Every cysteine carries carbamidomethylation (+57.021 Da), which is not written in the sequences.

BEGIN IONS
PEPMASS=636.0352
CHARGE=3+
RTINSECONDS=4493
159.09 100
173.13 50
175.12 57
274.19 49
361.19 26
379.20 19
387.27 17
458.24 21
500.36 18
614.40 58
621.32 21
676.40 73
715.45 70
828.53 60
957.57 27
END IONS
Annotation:
- 159.09: imm W
- 173.13: a2
- 175.12: y1
- 274.19: y2
- 379.20: PPPS internal
- 387.27: y3
- 458.24: b4
- 500.36: y4
- 614.40: y5
- 621.32: PPPSIE internal
- 676.40: y12(2+)
- 715.45: y6
- 828.53: y7
- 957.57: y8
Proposed peptide: VTWAPPPSIELTNLLVR
Probability: 0.99
Calculated monoisotopic mass: 1905.0724 Da | Precursor error: +6.0 ppm | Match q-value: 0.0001 | Organism: Mus musculus | Observed mass: 1905.084 Da | Order not shown by the fragments: V1-A4, P6-I9

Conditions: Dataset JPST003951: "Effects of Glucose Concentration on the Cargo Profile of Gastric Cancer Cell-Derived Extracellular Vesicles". Sample source (organism): Mus musculus. EVs isolated from conditioned media of GAN-KP cells; proteins analysed by LC-MS/MS on a Q Exactive and searched against SwissProt Mus musculus. enzyme=trypsin. The measurements were made on Q Exactive.